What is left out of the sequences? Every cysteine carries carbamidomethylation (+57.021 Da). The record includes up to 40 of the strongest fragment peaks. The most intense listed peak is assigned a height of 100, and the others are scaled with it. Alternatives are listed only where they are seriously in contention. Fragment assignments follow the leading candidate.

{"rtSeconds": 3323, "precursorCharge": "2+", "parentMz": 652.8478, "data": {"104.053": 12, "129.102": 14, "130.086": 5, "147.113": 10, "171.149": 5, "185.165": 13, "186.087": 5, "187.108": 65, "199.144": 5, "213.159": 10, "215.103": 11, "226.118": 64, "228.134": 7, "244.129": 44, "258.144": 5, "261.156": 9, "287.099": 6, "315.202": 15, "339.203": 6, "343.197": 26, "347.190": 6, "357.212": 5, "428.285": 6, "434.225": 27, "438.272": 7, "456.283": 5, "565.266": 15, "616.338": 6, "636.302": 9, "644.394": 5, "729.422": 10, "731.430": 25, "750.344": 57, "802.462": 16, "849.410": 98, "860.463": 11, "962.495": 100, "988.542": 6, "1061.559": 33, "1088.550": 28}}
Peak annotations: 147.113 y1, 347.190 y3, 434.225 y4, 565.266 y5, 636.302 y6, 750.344 y7, 849.410 y8, 962.495 y9, 1061.559 y10, 244.129 b3, 343.197 b4, 456.283 b5, 129.102 y1-H2O, 130.086 y1-NH3, 258.144 y2-H2O, 226.118 b3-H2O, 438.272 b5-H2O, 315.202 a4, 428.285 a5, 171.149 int(VV-CO), 185.165 int(VL-CO), 186.087 int(NA), 187.108 int(SV), 199.144 int(VV), 213.159 int(VL), 104.053 immonium M
Suggested sequence: GSVVLVNAMSAEK
Certainty: 0.99
Monoisotopic mass: 1303.6806 Da | Backbone bonds with an ion: 9 of 12 | Order taken from the database: G1-V3, A11-E12

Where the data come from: Sample organism: Drosophila melanogaster. Conditions of this sample: strain: w1118; material: sperm from seminal vesicles; time: 7 days old; medium: cornmeal medium. Digestion was done with trypsin. What were the spectra measured on? Q Exactive.